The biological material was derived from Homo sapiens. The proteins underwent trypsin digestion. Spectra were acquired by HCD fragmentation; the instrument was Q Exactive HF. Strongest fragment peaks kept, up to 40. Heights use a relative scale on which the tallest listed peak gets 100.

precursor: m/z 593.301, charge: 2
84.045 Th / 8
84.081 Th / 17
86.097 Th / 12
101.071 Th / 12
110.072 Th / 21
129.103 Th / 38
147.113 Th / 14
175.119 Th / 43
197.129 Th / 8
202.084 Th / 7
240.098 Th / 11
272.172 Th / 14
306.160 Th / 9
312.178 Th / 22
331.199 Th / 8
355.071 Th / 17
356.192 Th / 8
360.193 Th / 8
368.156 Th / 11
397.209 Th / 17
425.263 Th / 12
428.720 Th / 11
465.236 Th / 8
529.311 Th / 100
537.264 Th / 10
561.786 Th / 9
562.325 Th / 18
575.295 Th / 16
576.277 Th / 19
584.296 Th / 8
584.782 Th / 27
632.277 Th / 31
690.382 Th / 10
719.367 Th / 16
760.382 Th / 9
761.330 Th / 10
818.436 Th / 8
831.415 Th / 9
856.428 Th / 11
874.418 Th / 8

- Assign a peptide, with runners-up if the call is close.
  [Gln->pyro-Glu]-QQQQQHLHR - 0.99

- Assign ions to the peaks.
  84.05 a1
86.10 Imm-L/I
101.07 Imm-Q
110.07 Imm-H
175.12 y1
240.10 b2
312.18 y2
368.16 b3
425.26 y3
465.24 y7-NH3 2+
562.33 y4
584.30 precursor-H2O 2+
584.78 precursor-NH3 2+
690.38 y5
761.33 b6
818.44 y6
874.42 b7